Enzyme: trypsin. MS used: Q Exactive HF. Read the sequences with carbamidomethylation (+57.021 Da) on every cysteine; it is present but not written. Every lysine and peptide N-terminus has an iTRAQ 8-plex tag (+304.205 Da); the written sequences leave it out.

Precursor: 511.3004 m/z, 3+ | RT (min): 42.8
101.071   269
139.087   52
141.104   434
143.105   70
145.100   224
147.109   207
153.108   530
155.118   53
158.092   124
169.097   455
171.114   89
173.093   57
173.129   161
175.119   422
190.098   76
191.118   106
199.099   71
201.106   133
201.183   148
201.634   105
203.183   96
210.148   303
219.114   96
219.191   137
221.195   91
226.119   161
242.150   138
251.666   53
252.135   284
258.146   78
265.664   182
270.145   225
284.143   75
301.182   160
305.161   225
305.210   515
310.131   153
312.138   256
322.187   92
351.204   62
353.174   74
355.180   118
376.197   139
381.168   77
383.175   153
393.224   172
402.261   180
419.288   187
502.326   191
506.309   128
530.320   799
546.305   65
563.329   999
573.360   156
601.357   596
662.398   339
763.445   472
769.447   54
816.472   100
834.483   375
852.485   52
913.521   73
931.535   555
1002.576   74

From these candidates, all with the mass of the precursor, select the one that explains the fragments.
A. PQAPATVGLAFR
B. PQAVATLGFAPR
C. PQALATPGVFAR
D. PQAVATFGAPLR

Selected: A, PQAPATVGLAFR. The number of matched b and y ions is 14 for A, 6 for B, 7 for C and 6 for D.

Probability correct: 99%
Identified fragments:
563.33: y5
530.32: b2
601.36: b3
931.54: y9
305.21: tag ion
763.45: y7
169.10: int. AP
141.10: int. AP-CO
175.12: y1
834.48: y8
662.40: y6
252.14: int. PAT-H2O
101.07: immonium Q
305.16: y2-NH3
270.15: int. PAT
502.33: a2
402.26: b1
393.22: y3
573.36: a3
376.20: y3-NH3
242.15: int. GLA
506.31: y4
158.09: y1-NH3
191.12: int. AF-CO
816.47: y8-H2O
219.11: int. AF
322.19: y2
171.11: int. GL
258.15: int. TVG
1002.58: y10
913.52: y9-H2O
546.31: y5-NH3
173.09: int. AT
769.45: b5
852.49: b6-H2O